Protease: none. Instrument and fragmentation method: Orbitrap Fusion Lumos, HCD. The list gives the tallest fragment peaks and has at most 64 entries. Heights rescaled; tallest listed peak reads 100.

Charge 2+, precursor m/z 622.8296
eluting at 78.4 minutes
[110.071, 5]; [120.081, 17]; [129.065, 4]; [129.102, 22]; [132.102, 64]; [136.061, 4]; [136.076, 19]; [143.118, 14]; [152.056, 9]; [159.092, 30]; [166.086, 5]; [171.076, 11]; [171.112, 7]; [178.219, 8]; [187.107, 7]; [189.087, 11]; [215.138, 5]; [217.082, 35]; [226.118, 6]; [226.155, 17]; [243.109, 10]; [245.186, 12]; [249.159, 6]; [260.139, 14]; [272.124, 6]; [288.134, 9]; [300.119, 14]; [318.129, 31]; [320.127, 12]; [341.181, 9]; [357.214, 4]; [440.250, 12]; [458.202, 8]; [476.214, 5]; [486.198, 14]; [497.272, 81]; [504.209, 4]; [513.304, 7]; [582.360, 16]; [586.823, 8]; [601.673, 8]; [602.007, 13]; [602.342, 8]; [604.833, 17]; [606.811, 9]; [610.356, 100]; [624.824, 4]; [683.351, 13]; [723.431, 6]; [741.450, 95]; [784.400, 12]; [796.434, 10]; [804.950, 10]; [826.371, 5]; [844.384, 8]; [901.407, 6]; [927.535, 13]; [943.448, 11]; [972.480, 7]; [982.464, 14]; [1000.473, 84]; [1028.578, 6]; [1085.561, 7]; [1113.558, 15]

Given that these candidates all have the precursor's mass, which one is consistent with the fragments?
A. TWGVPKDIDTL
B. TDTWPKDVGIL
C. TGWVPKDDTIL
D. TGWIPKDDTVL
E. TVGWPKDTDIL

B, TDTWPKDVGIL. Per candidate, the matched b and y ions number 4 for A, 12 for B, 5 for C, 2 for D and 5 for E.

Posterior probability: 99%
Ion assignments:
- 132.102: y1
- 143.118: internal GI-CO
- 159.092: imm(W)
- 171.112: internal GI
- 189.087: a2
- 217.082: b2
- 226.155: internal PK
- 245.186: y2
- 260.139: internal TW-CO
- 272.124: internal DVG
- 288.134: internal TW
- 300.119: b3-H2O
- 318.129: b3
- 341.181: internal PKD
- 440.250: internal PKDV
- 476.214: a4
- 486.198: b4-H2O
- 497.272: internal PKDVG
- 504.209: b4
- 610.356: internal PKDVGI
- 741.450: y7
- 826.371: b7-H2O
- 844.384: b7
- 927.535: y8
- 943.448: b8
- 972.480: a9
- 982.464: b9-H2O
- 1000.473: b9
- 1028.578: y9
- 1085.561: a10
- 1113.558: b10